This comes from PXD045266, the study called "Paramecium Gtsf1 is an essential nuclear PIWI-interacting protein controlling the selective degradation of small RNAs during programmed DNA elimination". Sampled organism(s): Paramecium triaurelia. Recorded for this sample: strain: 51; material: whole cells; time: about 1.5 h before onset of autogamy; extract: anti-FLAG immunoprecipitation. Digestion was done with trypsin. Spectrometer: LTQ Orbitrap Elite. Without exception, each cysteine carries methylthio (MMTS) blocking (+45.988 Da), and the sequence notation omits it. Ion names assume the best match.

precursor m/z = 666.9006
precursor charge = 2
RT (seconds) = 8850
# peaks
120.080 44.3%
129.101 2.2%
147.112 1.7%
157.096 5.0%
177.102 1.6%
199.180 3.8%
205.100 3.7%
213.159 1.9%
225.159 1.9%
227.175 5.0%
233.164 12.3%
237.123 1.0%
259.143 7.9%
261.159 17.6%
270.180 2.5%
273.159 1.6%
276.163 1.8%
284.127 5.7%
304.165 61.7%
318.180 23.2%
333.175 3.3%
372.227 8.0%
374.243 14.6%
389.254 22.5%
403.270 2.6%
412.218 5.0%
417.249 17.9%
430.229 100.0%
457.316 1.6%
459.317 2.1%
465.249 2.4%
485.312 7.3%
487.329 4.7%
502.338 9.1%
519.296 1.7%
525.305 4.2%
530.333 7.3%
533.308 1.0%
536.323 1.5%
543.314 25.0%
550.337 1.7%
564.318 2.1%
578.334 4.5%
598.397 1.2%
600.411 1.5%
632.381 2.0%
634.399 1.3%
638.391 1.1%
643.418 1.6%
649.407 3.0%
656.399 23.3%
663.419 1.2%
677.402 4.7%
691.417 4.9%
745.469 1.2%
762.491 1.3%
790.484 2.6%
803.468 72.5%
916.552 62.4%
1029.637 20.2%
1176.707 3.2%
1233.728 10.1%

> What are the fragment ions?
120.08 = imm(F), 129.10 = a2, 147.11 = y1, 157.10 = b2, 199.18 = int. LL-CO, 227.18 = int. LL, 233.16 = int. FL-CO, 261.16 = int. FL, 304.17 = b3, 318.18 = int. GFL, 333.18 = y3, 374.24 = int. FLL, 389.25 = a4, 412.22 = y4-H2O, 417.25 = b4, 430.23 = y4, 487.33 = int. LLFL, 502.34 = a5, 530.33 = b5, 543.31 = y5, 649.41 = a6, 656.40 = y6, 677.40 = b6, 762.49 = a7, 790.48 = b7, 803.47 = y7, 916.55 = y8, 1029.64 = y9, 1176.71 = y10, 1233.73 = y11

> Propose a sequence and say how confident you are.
VGFLLFLLPGQ[+0.9840]K (fairly high)

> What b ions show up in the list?
b2, b3, b4, b5, b6 and b7.